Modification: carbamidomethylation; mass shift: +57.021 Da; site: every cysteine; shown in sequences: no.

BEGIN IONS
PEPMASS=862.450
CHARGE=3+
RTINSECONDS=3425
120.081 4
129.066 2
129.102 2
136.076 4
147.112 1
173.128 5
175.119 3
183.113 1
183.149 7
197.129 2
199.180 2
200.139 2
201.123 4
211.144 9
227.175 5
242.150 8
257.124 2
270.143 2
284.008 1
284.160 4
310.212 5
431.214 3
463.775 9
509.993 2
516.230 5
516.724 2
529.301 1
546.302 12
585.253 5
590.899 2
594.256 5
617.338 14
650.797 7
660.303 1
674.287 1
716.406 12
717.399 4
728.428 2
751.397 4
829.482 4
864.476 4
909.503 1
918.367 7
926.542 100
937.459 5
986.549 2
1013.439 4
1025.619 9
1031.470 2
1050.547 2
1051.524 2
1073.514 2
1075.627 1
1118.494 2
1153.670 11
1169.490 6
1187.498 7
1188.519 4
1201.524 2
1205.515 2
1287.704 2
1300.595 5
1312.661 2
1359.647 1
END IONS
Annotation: 175.119 = y1 +R; 546.302 = y5; 617.338 = y6 +A; 716.406 = y7 +V; 829.482 = y8 +L; 926.542 = y9 +P; 463.775 = y9 2+; 1025.619 = y10 +V; 1153.670 = y11 +Q; 431.214 = b4; 674.287 = b6 +DQ; 918.367 = b8 +DE; 1031.470 = b9 +L; 1118.494 = b10 +S; 1205.515 = b11 +S; 909.503 = y9-NH3; 284.160 = b3-H2O; 1013.439 = b9-H2O; 1187.498 = b11-H2O; 1300.595 = b12-H2O; 129.066 = internal AG; 173.128 = internal SI-CO; 183.113 = internal SI-H2O; 183.149 = internal PL-CO; 197.129 = internal VP; 199.180 = internal LL-CO; 201.123 = internal SI; 211.144 = internal PL; 227.175 = internal LL; 242.150 = internal LQ; 310.212 = internal VPL
Likeliest peptide: TSIEDQDELSSLLQVPLVAGTVNR via the M+1 peak [very likely]
Modifications: none | Elemental formula: C110H186N30O41 | Calculated monoisotopic mass: 2583.3392 Da | Intensity explained: 74% | Source protein: Eukaryotic translation initiation factor 6 (EIF6, P56537) | Residues: 165-188 | Precursor neutral mass: 2584.328 Da (M+1 peak) | Order taken from the database: T1-E4, D5-Q6, D7-E8, G20-N23

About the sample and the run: Sample: Homo sapiens. enzyme=trypsin. The experiment used HCD for fragmentation.